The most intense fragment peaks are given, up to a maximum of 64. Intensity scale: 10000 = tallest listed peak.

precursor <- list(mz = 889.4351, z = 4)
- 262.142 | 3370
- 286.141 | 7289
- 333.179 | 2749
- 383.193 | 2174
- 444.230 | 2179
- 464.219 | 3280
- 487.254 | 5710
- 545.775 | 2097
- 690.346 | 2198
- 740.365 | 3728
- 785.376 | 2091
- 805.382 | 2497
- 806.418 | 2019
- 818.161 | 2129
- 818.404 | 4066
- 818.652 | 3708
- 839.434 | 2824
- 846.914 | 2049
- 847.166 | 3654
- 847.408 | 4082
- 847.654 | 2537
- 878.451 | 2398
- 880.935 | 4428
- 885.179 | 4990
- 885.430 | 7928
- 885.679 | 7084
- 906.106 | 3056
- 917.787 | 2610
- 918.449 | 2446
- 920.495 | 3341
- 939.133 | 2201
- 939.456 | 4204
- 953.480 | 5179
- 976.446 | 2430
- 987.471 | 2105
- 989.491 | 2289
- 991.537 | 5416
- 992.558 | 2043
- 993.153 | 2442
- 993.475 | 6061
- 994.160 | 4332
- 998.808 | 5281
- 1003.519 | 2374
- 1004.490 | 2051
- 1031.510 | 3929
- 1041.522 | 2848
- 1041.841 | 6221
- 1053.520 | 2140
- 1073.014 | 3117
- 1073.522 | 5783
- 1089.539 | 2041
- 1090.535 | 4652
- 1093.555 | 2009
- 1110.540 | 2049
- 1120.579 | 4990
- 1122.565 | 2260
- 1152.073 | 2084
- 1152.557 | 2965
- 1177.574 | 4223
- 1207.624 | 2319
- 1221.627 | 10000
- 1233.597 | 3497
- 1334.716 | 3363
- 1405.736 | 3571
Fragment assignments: 262.14: y2; 333.18: y3; 464.22: y4; 740.37: y6; 839.43: y7; 953.48: y8; 1090.54: y9; 545.78: y9^2; 1177.57: y10; 987.47: y16^2; 1233.60: y20^2; 998.81: y25^3; 1041.52: y26^3; 846.91: y28^4; 286.14: b3; 690.35: b6; 805.38: b7; 976.45: b9; 1089.54: b10; 906.11: b23^3; 939.13: b24^3; 993.48: b25^3; 1073.52: y9-NH3; 885.18: prec-NH3^4; 847.17: y28^4 iso1; 885.43: prec-NH3^4 iso1; 885.68: prec-NH3^4 iso2
Interpretation: GIDFKEDGNILGHK[Carbamidomethyl]LEYNYNSHNVYIMADK [0.35]; alternatively GIDFKEDGNILGH[Carbamidomethyl]KLEYNYNSHNVYIMADK [0.30]
The fragments leave the site open.

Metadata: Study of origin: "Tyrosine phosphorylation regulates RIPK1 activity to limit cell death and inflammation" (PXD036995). The sample originates from Homo sapiens. Conditions of this sample: strain: HEK293T; material: cells; genotype: overexpression of Flag-tagged human RIPK1; treatment: anti-Flag pull-down of Flag-RIPK1; extract: anti-Flag immunoprecipitate, in-gel tryptic digest. The protease used was trypsin. Fragmentation was carried out by HCD, with Orbitrap Fusion as the instrument.